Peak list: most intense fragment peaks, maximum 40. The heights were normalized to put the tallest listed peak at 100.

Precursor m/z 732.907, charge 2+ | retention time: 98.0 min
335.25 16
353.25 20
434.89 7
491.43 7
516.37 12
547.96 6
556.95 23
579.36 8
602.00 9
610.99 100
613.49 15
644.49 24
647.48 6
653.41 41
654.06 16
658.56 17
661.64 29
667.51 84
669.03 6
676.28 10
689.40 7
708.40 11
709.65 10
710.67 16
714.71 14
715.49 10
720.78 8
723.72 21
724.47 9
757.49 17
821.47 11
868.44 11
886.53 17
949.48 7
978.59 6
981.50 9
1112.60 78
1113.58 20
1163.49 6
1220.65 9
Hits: {"[Gln->pyro-Glu]-QKLPEEIQRDIL": 0.99}
Modifications: cyclisation to pyroglutamate on the N-terminus
Molecular formula: C65H109N17O21
Explained intensity: 66%
Organism: Homo sapiens
Precursor neutral mass: 1463.799 Da
What each peak is: b3-H2O = 335.25 | b3 = 353.25 | y7-H2O^2+ = 434.89 | y4 = 516.37 | y9-H2O^2+ = 547.96 | y9^2+ = 556.95 | b5 = 579.36 | b10^2+ = 610.99 | y10^2+ = 613.49 | y5 = 644.49 | b11^2+ = 667.51 | b6 = 708.40 | y6 = 757.49 | b7 = 821.47 | y7-H2O = 868.44 | y7 = 886.53 | b8 = 949.48 | y9 = 1112.60 | y9 iso1 = 1113.58 | b10 = 1220.65

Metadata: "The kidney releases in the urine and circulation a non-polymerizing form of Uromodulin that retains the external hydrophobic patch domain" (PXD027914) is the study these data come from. The sample was prepared from Homo sapiens. Experimental condition: method: Orbitrap Fusion Lumos, chymotrypsin digest, CID. Proteins were digested with chymotrypsin. Fragmentation | CID. Expect fragment mass errors of up to 0.5 m/z.